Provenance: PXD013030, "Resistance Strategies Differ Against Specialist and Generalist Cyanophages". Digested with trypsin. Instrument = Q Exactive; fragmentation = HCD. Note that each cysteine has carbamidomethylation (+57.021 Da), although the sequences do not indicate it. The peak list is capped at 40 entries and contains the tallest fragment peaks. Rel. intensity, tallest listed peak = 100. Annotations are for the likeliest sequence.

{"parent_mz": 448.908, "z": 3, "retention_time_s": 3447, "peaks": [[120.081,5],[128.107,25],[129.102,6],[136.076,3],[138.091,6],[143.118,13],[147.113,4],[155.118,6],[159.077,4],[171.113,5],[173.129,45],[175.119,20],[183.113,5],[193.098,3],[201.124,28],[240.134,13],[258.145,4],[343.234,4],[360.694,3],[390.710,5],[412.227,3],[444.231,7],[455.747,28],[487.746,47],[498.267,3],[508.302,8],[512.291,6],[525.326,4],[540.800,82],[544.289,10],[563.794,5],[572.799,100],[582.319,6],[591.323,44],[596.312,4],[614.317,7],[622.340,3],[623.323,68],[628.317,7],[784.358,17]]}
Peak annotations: 143.118 (internal-GI-CO), 159.077 (internal-TG), 171.113 (internal-GI), 173.129 (a2), 175.119 (y1), 183.113 (b2-H2O), 201.124 (b2), 240.134 (b3-H2O), 258.145 (b3), 444.231 (y7 2+), 455.747 (y8-CH4SO 2+), 487.746 (y8 2+), 508.302 (y4-NH3), 512.291 (y9-CH4SO 2+), 525.326 (y4), 540.800 (y10-CH4SO 2+), 544.289 (y9 2+), 563.794 (y10-H2O 2+), 572.799 (y10 2+), 591.323 (y11-CH4SO 2+), 614.317 (y11-H2O 2+), 622.340 (y5-NH3), 623.323 (y11 2+)
Candidate peptides:
1. VTGISTM[+15.9949]NPPRR, almost certain, 99%
PTMs: oxidation on M7
Theoretical neutral mass: 1343.6980 Da
Bond coverage: 7 of 11
Observed mass: 1343.702 Da
Residues whose order the peaks leave open: T6-N8, P9-R11